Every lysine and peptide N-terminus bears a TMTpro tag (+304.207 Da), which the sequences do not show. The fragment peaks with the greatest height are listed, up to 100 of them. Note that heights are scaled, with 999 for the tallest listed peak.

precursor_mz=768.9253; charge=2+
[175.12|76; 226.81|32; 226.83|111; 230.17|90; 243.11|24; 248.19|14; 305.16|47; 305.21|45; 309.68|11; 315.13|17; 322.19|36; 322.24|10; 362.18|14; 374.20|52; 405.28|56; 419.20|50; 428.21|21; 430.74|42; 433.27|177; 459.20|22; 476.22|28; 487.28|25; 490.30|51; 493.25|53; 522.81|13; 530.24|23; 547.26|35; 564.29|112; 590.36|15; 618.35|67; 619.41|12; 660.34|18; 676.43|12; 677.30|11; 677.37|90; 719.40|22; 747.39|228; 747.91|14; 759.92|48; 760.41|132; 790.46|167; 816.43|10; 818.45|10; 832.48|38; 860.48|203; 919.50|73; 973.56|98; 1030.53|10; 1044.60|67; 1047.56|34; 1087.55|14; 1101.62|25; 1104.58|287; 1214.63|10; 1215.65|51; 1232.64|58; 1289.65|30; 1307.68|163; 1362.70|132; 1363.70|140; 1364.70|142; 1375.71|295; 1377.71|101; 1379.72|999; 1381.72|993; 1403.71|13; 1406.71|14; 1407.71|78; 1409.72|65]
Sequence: QGQEIIAGNFR, 0.99
Formula: C61[13C]7H110N18[15N]2O20; Bonds covered: 10 of 10; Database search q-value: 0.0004; Neutral mass: 1535.836 Da; Stretches of unproven order: none
Matched peaks: {"y1": 175.12, "y2": 322.19, "y4": 493.25, "y5": 564.29, "y6": 677.37, "y7": 790.46, "y8": 919.50, "y9": 1047.56, "y10": 1104.58, "b1": 433.27, "b2": 490.30, "b3": 618.35, "b4": 747.39, "b5": 860.48, "b6": 973.56, "b7": 1044.60, "b8": 1101.62, "y2-NH3": 305.16, "y3-NH3": 419.20, "y4-NH3": 476.22, "y5-NH3": 547.26, "y6-NH3": 660.34, "y9-NH3": 1030.53, "y10-NH3": 1087.55, "a1": 405.28, "a3": 590.36, "a4": 719.40, "a5": 832.48, "precursor-H2O++": 759.92, "precursor-NH3++": 760.41, "AGN internal": 243.11, "GQE internal": 315.13, "GQEI internal": 428.21, "whole tag": 305.21}

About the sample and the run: Digested with trypsin. MS/MS acquired on Orbitrap Fusion Lumos.